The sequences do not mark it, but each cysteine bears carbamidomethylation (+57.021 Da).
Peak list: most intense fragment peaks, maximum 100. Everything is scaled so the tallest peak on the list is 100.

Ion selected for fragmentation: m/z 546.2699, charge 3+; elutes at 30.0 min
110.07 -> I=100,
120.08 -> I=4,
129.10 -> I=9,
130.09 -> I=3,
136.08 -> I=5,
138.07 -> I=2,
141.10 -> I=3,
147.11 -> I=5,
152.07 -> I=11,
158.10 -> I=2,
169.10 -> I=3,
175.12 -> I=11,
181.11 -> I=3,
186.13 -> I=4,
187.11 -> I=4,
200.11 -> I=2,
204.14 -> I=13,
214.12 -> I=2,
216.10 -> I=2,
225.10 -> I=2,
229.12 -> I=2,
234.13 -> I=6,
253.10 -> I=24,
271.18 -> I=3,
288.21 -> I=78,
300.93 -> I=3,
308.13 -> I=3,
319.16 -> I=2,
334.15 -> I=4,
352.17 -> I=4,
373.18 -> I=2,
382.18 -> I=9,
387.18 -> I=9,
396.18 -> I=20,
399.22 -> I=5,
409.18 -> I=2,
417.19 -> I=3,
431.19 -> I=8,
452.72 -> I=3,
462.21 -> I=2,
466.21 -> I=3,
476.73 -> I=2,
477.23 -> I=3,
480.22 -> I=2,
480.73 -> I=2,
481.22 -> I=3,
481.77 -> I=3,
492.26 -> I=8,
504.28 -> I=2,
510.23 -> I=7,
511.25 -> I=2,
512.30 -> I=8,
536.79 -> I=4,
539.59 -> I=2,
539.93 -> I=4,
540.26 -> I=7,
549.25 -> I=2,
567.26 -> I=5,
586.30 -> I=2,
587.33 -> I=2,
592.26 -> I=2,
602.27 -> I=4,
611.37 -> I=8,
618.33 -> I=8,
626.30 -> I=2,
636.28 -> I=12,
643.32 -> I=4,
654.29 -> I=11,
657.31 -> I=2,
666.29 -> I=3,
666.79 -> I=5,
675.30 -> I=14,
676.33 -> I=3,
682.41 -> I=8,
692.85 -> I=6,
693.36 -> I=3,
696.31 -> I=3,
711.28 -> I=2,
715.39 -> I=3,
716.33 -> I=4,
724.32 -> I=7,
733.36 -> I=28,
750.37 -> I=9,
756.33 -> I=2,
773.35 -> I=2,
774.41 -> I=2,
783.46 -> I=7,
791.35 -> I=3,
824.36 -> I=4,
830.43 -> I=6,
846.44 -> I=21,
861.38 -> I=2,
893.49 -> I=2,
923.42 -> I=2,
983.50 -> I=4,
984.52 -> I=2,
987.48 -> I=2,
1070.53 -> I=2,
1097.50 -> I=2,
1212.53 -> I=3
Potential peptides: {"HDVNTSHLDNTDLR": "99%"}
Formula: C66H105N23O26 | Monoisotopic mass: 1635.7601 Da | Mass error: +16.9 ppm | Explained intensity: 66% | Bonds covered: 12 of 13 | Precursor neutral mass: 1635.788 Da | Residues the ladder does not order: T11-D12
Peak identities:
110.07 → imm H
158.10 → y_1-NH3
175.12 → y_1
186.13 → int VN-CO
214.12 → int VN
216.10 → int NT
225.10 → a_2
229.12 → int LD
253.10 → b_2
271.18 → y_2-NH3
288.21 → y_2
334.15 → b_3-H2O
352.17 → b_3
387.18 → b_7-H2O^2+
396.18 → b_7^2+
452.72 → b_8^2+
466.21 → b_4
492.26 → y_8^2+
504.28 → y_4
510.23 → b_9^2+
540.26 → prec-H2O^3+
549.25 → b_5-H2O
567.26 → b_5
586.30 → y_10^2+
618.33 → y_5
636.28 → b_6-H2O
643.32 → y_11^2+
654.29 → b_6
666.29 → b_12-H2O^2+
666.79 → b_12-NH3^2+
675.30 → b_12^2+
692.85 → y_12^2+
716.33 → y_6-NH3
733.36 → y_6
750.37 → y_13^2+
791.35 → b_7
846.44 → y_7
983.50 → y_8
1070.53 → y_9

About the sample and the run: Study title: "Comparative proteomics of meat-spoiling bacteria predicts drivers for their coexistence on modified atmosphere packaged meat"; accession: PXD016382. Recorded for this sample: material: bacterial cells; medium: meat simulation medium; time: exponential growth phase. Digest: trypsin. Instrument: Q Exactive HF-X (fragmentation by HCD).